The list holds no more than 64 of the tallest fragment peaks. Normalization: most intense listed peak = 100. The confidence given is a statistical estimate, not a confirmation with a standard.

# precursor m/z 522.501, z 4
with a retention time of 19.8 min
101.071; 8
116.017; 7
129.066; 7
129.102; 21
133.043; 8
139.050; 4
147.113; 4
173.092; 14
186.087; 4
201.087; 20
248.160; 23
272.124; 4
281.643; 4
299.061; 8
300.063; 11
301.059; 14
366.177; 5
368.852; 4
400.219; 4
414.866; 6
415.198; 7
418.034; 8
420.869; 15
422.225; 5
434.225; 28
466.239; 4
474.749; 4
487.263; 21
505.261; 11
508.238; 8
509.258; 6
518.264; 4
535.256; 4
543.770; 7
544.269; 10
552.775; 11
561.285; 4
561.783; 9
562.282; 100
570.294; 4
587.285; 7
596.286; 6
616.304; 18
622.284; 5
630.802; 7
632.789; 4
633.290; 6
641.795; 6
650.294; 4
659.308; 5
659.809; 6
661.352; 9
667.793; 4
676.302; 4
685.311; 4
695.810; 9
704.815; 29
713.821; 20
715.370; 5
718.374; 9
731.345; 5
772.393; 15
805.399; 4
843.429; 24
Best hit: QGAKPEHISSSC[+57.0215]SGVGAGETK [99%]
Modifications: carbamidomethylation on C12 | Share of listed intensity explained: 56% | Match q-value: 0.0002 | Precursor neutral mass: 2085.975 Da
Annotated peaks: 101.071 -> a1+, 129.066 -> internal-GA, 129.102 -> y1-H2O+, 133.043 -> Imm-C(cam), 147.113 -> y1+, 186.087 -> b2+, 248.160 -> y2+, 281.643 -> y6++, 366.177 -> b7-NH3++, 422.225 -> b8-H2O++, 434.225 -> y4+, 466.239 -> b9-NH3++, 474.749 -> b9++, 505.261 -> y5+, 509.258 -> b10-H2O++, 518.264 -> b10++, 544.269 -> y6-H2O+, 552.775 -> b11-H2O++, 561.783 -> b11++, 562.282 -> y6+, 632.789 -> b12-H2O++, 641.795 -> b12++, 661.352 -> y7+, 676.302 -> b13-H2O++, 685.311 -> b13++, 704.815 -> b14-H2O++, 713.821 -> b14++, 718.374 -> y8+, 731.345 -> b7-NH3+, 805.399 -> y9+

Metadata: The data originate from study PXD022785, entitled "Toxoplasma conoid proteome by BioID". Taxonomy: Toxoplasma gondii RH. Sample details: strain: RH Δku80 TATi; material: tachyzoites; treatment: biotin; dose: 150 µM; time: 24 h; medium: ED1 medium in human foreskin fibroblasts; extract: streptavidin pulldown. Proteolytic enzyme: trypsin. The instrument used was Q Exactive.